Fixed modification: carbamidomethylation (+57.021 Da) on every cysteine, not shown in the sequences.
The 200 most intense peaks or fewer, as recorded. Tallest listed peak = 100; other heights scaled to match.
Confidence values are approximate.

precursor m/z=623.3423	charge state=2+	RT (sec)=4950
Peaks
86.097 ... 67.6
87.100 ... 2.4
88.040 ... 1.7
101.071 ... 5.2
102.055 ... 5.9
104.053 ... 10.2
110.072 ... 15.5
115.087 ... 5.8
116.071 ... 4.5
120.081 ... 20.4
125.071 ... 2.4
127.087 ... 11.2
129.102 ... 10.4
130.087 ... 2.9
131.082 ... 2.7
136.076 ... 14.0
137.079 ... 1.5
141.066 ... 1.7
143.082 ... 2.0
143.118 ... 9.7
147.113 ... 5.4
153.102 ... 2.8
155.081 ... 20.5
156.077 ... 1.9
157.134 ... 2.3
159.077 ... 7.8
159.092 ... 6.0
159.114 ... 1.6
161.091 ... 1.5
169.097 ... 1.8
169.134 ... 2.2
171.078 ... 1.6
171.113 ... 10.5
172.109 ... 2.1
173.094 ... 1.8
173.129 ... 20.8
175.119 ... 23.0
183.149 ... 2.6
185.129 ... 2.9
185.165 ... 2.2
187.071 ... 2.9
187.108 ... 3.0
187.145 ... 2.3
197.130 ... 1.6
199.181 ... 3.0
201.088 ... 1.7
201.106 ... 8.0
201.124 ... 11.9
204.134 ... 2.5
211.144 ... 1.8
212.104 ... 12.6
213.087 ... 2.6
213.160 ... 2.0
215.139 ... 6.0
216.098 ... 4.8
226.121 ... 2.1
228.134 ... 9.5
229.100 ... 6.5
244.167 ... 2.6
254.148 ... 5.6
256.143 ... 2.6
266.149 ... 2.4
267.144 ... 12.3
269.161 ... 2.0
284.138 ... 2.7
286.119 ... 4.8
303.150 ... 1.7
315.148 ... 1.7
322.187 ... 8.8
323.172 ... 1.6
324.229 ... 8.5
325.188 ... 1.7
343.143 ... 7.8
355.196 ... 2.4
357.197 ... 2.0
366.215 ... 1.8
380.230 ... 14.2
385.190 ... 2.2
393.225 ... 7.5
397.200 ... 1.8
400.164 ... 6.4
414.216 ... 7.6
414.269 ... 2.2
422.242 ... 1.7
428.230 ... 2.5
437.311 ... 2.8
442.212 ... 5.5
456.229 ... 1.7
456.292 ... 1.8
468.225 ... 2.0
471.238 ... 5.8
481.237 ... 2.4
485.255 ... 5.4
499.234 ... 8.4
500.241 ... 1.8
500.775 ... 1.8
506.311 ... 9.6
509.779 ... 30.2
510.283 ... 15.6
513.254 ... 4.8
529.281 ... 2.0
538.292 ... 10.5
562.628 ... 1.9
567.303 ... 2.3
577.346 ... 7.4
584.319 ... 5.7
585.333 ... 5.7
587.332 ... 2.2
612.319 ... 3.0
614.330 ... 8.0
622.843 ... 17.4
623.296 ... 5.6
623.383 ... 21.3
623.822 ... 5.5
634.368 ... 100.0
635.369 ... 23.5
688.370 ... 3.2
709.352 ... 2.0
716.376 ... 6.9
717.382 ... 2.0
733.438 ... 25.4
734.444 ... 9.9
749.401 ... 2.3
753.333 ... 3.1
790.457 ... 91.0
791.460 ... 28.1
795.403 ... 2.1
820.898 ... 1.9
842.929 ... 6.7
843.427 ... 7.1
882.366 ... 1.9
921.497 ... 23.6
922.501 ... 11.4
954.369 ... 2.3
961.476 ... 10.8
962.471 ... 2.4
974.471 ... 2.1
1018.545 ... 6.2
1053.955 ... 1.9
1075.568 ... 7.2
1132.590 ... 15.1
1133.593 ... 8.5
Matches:
1) LGGPMGVGALAFR | 99%
PTMs: none
Calculated mass: 1244.6700 Da
Precursor mass error: +0.1 ppm
Matched intensity: 62%
Backbone bonds with an ion: 12 of 12
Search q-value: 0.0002
Measured neutral mass: 1244.670 Da
Peak assignments: 86.10 imm. L/I, 87.10 imm. L/I isotope, 104.05 imm. M, 120.08 imm. F, 127.09 int(GP-CO), 143.12 a2, 153.10 b2-H2O, 155.08 int(GP), 157.13 int(AL-CO), 171.11 b2, 175.12 y1, 185.13 int(AL), 201.11 int(PM-CO), 212.10 int(GGP), 228.13 b3, 229.10 int(PM), 322.19 y2, 325.19 b4, 343.14 int(GGPM), 385.19 int(PMGV), 393.23 y3, 428.23 a5, 442.21 int(PMGVG), 456.23 b5, 485.26 a6, 506.31 y4, 509.78 y10++, 510.28 y10++ isotope, 513.25 b6, 538.29 y11++, 577.35 y5, 584.32 a7, 612.32 b7, 634.37 y6, 635.37 y6 isotope, 733.44 y7, 734.44 y7 isotope, 790.46 y8, 791.46 y8 isotope, 921.50 y9, 922.50 y9 isotope, 1018.55 y10, 1075.57 y11, 1132.59 y12, 1133.59 y12 isotope

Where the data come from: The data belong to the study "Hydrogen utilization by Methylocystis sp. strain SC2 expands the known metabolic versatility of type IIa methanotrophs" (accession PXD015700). Material from Methylocystis hydrogenophila was analysed. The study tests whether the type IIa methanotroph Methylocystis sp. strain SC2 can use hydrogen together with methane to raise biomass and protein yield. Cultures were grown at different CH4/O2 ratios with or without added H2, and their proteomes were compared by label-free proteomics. Sample conditions: strain: SC2; material: cells. Proteolysis: trypsin. The measurements were made on Q Exactive.